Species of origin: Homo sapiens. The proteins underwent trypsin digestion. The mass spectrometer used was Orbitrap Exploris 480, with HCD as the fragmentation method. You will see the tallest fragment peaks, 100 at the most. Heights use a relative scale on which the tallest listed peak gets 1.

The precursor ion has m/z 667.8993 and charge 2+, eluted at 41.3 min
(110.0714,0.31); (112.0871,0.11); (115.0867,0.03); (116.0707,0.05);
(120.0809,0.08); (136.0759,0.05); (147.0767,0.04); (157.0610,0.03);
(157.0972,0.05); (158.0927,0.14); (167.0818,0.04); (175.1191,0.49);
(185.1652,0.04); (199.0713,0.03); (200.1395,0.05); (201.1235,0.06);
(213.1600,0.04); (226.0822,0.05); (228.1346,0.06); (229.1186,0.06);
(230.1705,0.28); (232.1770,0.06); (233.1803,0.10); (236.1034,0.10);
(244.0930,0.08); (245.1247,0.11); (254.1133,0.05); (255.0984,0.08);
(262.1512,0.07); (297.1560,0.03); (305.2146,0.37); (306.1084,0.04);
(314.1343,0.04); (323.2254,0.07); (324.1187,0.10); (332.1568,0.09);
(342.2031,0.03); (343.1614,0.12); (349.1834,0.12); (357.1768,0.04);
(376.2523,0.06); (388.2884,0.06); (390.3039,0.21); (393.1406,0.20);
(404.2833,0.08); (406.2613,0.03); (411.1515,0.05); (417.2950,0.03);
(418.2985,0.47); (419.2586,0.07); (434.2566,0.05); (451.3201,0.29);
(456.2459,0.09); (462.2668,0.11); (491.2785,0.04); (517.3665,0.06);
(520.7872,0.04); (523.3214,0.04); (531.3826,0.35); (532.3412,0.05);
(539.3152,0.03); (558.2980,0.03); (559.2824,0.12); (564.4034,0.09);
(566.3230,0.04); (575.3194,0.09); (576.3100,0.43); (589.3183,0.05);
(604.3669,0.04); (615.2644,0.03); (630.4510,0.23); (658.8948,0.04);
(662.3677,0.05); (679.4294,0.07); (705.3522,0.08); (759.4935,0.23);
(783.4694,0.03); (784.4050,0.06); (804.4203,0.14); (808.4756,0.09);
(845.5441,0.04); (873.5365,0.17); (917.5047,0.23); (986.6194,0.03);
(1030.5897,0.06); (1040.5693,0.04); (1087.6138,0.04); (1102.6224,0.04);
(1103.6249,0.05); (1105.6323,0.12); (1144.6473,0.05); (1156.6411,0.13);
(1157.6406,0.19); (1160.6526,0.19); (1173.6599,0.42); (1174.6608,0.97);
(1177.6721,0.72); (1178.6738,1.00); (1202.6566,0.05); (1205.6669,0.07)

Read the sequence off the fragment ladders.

The precursor's neutral mass is 1333.784 Da, given m/z 667.8993 and charge 2+.

y ladder (C-terminus first), start = water + proton (19.018):
y1 175.1191: +156.1013 = R
y2 262.1512: +87.0321 = S
y3 349.1834: +87.0322 = S
y4 462.2668: +113.0834 = L/I
y5 576.3100: +114.0432 = N
y6 705.3522: +129.0422 = E
y7 804.4203: +99.0681 = V
y8 917.5047: +113.0844 = L/I
Last y ion to MH+: 417.29 = L/I with the terminal +304.21

In the b series, reading runs from the N-terminus and begins at a proton (1.007):
b1 418.2985: +417.2912 = L/I with the terminal +304.21
b2 531.3826: +113.0841 = L/I
b3 630.4510: +99.0684 = V
b4 759.4935: +129.0425 = E
b5 873.5365: +114.0430 = N
b6 986.6194: +113.0829 = L/I
From the final b ion to the whole peptide (MH+ minus water): 330.16 = a gap that this step does not resolve

The matching sequence is [TMTpro]-LIVENLSSR, which has a calculated mass of 1333.789 Da. The steps do not tell L from I, so the letters chosen there are not shown by the ladders.

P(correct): 99%
Interpreted peaks:
R-NH3 immonium	112.0871
y1-NH3	158.0927
y1	175.1191
y2-NH3	245.1247
y2	262.1512
cleaved tag	305.2146
y3-NH3	332.1568
int IVE	342.2031
int VEN	343.1614
y3	349.1834
int ENL	357.1768
a1	390.3039
b1	418.2985
int IVEN	456.2459
y4	462.2668
b2	531.3826
y5-H2O	558.2980
y5-NH3	559.2824
y5	576.3100
b3	630.4510
prec-H2O++	658.8948
y6	705.3522
b4	759.4935
y7	804.4203
a5	845.5441
b5	873.5365
y8	917.5047
b6	986.6194